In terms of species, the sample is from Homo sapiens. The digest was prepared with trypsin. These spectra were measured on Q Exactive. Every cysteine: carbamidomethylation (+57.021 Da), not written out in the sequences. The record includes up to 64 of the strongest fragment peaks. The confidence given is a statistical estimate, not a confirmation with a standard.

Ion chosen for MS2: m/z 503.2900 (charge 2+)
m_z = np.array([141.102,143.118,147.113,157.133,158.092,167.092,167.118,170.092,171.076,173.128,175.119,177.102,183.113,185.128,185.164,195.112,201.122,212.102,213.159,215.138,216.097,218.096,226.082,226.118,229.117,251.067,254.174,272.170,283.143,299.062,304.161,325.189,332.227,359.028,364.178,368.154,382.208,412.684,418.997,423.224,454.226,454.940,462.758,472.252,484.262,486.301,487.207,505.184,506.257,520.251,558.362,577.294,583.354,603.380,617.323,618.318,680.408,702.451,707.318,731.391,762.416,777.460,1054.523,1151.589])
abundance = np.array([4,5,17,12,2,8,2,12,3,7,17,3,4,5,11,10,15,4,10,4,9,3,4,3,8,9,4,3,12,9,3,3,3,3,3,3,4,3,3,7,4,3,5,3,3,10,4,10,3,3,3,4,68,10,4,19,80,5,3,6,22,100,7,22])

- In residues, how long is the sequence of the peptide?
  The peptide has 9 residues.

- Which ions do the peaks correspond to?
  777.460 = y7; 680.408 = y6; 583.354 = y5; 175.119 = y1; 201.122 = a2; 486.301 = y4; 195.112 = internal-PP; 229.117 = b2; 423.224 = b4; 215.138 = internal-IT; 617.323 = b6; 167.118 = internal-PP-CO; 158.092 = y1-NH3

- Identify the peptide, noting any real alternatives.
  LDPPPPITR
Match confidence: 0.99

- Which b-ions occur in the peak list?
  b2, b4 and b6.

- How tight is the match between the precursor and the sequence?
  The calculated m/z comes out at 503.2900, for an error of 0.0 ppm.